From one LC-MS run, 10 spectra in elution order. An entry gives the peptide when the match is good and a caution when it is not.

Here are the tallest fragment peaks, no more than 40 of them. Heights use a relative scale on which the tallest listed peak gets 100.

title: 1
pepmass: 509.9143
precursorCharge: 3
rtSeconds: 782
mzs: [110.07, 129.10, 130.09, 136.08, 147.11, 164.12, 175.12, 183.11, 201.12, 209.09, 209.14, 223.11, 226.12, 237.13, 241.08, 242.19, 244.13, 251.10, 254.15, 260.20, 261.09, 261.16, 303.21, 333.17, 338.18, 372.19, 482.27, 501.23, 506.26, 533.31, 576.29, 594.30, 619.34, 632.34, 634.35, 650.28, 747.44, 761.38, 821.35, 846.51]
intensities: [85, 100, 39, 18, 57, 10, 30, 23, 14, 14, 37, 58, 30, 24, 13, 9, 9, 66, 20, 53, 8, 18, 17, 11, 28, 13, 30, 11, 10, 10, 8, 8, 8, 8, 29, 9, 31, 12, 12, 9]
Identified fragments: 110.07 imm. H; 129.10 y1-H2O; 130.09 y1-NH3; 147.11 y1; 209.14 a2; 237.13 b2; 244.13 y2-NH3; 261.16 y2; 333.17 b3-H2O; 372.19 y3-H2O; 501.23 y4-H2O; 576.29 b5-H2O; 594.30 b5; 650.28 y5; 821.35 y7
Proposed sequence: HVNKDLGNMEENK [secure]
Cleavages seen: 6 of 12

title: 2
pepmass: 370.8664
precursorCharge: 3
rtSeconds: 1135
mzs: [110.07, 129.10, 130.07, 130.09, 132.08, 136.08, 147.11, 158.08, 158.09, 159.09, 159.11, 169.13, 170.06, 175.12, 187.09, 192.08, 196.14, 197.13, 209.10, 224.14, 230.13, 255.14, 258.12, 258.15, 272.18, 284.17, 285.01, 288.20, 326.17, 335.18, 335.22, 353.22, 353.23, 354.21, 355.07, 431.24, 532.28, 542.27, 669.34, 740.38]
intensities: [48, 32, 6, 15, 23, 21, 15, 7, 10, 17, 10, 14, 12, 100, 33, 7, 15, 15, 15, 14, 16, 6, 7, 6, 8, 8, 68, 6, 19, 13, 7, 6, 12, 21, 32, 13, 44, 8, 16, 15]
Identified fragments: 110.07 imm. H; 158.09 y1-NH3; 159.09 imm. W; 175.12 y1; 209.10 int(AH); 230.13 a2; 258.12 b2; 326.17 y5-H2O^2+; 335.18 y5^2+; 431.24 y3; 532.28 y4; 669.34 y5; 740.38 y6
Proposed sequence: AWIAHTQQR [secure]
Cleavages seen: 6 of 8

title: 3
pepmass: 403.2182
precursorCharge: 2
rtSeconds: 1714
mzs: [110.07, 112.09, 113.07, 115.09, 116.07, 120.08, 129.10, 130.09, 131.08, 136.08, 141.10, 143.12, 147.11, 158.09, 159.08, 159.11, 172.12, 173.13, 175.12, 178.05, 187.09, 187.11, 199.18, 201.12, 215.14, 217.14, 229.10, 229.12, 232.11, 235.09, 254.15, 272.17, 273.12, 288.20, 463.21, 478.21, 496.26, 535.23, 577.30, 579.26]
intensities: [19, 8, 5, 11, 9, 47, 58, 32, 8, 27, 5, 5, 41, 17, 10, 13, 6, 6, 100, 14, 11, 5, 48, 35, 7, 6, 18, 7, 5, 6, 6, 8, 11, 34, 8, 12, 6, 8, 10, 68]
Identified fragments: 112.09 imm. R-NH3; 158.09 y1-NH3; 175.12 y1; 199.18 a2; 273.12 y2-NH3; 478.21 y4; 579.26 y5
Proposed sequence: LITGMDR [probable]
Cleavages seen: 3 of 6

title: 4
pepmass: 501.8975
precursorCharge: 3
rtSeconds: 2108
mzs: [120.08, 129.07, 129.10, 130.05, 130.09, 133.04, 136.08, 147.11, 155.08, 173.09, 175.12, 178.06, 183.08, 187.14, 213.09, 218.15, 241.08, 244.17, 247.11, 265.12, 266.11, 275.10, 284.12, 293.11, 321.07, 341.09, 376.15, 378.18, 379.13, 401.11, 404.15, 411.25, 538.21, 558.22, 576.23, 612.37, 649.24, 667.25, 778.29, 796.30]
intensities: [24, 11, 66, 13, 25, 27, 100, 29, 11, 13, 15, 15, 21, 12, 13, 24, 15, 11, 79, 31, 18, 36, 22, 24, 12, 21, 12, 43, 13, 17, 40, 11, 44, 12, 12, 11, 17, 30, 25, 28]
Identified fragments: 120.08 imm. F; 129.10 y1-H2O; 130.09 y1-NH3; 136.08 imm. Y; 147.11 y1
Proposed sequence: NFYDGPEKNYEK [uncertain]; else TASEGSEAETPEAPK [outside chance]

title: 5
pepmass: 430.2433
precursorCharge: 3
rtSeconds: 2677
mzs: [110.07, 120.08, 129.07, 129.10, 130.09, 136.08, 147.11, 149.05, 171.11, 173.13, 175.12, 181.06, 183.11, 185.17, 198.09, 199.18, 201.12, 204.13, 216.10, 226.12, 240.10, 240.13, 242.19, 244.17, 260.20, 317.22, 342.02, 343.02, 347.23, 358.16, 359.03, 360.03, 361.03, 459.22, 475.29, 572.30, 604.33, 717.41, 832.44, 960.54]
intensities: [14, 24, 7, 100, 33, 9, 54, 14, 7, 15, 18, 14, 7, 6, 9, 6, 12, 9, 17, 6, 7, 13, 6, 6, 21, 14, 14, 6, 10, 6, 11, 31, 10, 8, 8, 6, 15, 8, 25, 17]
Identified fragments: 129.10 y1-H2O; 130.09 y1-NH3; 147.11 y1; 173.13 a2; 183.11 b2-H2O; 201.12 b2; 242.19 y2-H2O; 260.20 y2; 347.23 y3; 358.16 int(DIE); 459.22 int(SQKD); 475.29 y4; 572.30 b5; 604.33 y5; 717.41 y6; 832.44 y7; 960.54 y8
Proposed sequence: ISQKDIEQSIK [secure]
Cleavages seen: 9 of 10

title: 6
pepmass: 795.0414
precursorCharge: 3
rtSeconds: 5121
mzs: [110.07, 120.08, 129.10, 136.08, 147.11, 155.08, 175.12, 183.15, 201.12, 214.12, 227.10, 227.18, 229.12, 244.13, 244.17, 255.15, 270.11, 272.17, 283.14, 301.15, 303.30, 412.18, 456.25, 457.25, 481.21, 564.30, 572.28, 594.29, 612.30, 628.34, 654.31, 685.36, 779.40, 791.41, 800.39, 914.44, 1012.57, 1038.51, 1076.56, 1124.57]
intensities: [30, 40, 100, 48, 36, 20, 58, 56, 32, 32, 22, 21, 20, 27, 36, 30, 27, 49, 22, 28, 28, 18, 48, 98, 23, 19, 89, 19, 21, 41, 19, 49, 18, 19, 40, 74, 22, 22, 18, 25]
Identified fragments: 175.12 y1; 255.15 y2-NH3; 270.11 b3-H2O; 272.17 y2; 283.14 int(ANP); 456.25 int(INDI); 457.25 y4; 572.28 y5; 685.36 y6; 800.39 y7; 914.44 y8; 1124.57 y10
Proposed sequence: GTELDDGIQADSGPINDIDANPR [probable]
Cleavages seen: 8 of 22

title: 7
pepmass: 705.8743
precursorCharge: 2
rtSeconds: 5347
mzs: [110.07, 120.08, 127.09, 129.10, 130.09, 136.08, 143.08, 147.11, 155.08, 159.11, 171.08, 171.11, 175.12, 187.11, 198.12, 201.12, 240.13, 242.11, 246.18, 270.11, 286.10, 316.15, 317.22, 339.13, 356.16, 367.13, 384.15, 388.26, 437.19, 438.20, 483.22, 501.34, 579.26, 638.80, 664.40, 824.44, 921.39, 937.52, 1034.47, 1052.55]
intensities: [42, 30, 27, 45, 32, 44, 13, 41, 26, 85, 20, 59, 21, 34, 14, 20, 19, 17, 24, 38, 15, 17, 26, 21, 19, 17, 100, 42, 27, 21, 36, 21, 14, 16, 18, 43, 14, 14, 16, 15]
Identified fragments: 129.10 y1-H2O; 130.09 y1-NH3; 136.08 imm. Y; 147.11 y1; 171.11 b2; 240.13 b3-H2O; 246.18 y2; 317.22 y3; 388.26 y4; 437.19 int(LC(+57.02)Y); 501.34 y5; 664.40 y6; 824.44 y7; 937.52 y8; 1052.55 y9
Proposed sequence: LGSTDLC(+57.02)YIAAVK [secure]
Cleavages seen: 10 of 12

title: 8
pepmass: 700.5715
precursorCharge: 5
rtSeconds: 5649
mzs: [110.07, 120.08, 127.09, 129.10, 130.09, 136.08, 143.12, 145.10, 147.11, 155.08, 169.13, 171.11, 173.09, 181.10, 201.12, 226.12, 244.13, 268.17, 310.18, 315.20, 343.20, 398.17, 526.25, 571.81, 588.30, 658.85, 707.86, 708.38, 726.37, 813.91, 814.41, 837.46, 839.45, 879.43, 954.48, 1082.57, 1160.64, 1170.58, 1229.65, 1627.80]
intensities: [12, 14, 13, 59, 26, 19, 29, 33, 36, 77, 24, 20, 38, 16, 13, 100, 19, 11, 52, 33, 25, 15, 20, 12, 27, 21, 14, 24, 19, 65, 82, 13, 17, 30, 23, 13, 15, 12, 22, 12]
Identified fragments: 110.07 imm. H; 129.10 y1-H2O; 130.09 y1-NH3; 143.12 a2; 147.11 y1; 171.11 b2; 268.17 b3; 571.81 y10^2+; 658.85 y12^2+; 708.38 y13^2+; 1229.65 y11
Proposed sequence: IGPVEVENALAEHPAVAESAVVSSPDKDRGEVVK [uncertain]
Probably co-isolated: ATAVMPDGQFKDISLSEYK (3+, m/z 700.69): 173.09 b2; 244.13 b3; 310.18 y2; 343.20 b4; 526.25 y4; 726.37 y6; 839.45 y7; 954.48 y8; 1082.57 y9

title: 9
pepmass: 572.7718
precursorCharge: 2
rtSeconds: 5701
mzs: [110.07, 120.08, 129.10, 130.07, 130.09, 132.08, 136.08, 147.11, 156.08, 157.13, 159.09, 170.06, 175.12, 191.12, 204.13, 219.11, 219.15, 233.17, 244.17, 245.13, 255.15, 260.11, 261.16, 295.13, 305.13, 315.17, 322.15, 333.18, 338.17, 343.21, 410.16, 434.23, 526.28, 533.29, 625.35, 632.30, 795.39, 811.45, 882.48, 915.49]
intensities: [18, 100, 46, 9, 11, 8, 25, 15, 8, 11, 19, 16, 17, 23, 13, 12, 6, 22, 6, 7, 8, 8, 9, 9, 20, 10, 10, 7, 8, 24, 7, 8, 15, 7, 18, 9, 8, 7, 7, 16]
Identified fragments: 120.08 imm. F; 129.10 y1-H2O; 130.09 y1-NH3; 136.08 imm. Y; 147.11 y1; 159.09 imm. W; 204.13 y2; 315.17 y3-H2O; 322.15 a2; 333.18 y3; 434.23 y4; 533.29 y5; 795.39 y7
Proposed sequence: WYFDVTEGK [secure]
Cleavages seen: 6 of 8

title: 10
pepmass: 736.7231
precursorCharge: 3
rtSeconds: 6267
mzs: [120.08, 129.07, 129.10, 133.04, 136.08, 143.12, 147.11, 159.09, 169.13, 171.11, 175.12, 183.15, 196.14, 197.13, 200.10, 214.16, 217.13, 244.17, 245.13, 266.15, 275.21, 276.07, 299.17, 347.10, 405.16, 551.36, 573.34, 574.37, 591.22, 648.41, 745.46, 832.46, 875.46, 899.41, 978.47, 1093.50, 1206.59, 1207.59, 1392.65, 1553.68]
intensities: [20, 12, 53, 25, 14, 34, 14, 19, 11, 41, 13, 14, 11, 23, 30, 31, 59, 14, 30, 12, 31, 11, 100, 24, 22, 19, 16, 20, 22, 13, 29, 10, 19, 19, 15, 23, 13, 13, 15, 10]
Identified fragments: 133.04 imm. C(cam); 136.08 imm. Y; 175.12 y1; 573.34 y5; 832.46 b7; 875.46 y8
Proposed sequence: KLENALYLC(+57.02)DLSNTGVLER [uncertain]

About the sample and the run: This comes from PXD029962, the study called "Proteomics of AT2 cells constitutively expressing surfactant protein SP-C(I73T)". Organism of origin: Mus musculus. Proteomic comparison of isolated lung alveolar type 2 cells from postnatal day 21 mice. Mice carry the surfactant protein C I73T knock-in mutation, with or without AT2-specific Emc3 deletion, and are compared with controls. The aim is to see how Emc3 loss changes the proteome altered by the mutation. The peptides come from proteins digested with trypsin. Spectra from Q Exactive HF, fragmentation method HCD.